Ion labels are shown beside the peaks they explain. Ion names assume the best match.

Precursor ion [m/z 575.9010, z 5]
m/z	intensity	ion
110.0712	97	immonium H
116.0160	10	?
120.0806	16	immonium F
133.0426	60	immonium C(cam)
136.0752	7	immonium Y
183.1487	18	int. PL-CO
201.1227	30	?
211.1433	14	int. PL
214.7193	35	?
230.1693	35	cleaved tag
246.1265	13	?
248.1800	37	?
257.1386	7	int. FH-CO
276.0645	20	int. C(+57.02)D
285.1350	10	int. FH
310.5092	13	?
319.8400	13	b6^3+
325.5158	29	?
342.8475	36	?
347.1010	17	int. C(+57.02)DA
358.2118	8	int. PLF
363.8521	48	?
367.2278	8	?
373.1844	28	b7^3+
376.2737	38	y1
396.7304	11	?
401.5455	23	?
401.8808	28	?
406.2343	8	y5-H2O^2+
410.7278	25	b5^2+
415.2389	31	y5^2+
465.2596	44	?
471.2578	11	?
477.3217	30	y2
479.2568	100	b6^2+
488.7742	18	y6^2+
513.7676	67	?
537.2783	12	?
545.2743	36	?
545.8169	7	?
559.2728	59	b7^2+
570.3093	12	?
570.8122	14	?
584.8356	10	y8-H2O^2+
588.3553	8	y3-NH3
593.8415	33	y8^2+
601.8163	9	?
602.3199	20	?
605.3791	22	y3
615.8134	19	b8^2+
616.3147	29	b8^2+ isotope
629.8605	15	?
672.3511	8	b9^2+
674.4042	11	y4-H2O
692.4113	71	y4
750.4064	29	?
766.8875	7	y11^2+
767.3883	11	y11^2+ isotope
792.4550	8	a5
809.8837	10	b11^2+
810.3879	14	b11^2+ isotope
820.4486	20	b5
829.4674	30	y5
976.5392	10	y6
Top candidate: (+229.16)-RDGVYHC(+57.02)LIC(+57.02)DAPLFHSQTK(+229.16) [high, 99%]
Calculated mass: 2874.4675 Da
Precursor error: +0.4 ppm
Intensity explained: 62%

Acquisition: Proteins were cut into peptides with trypsin.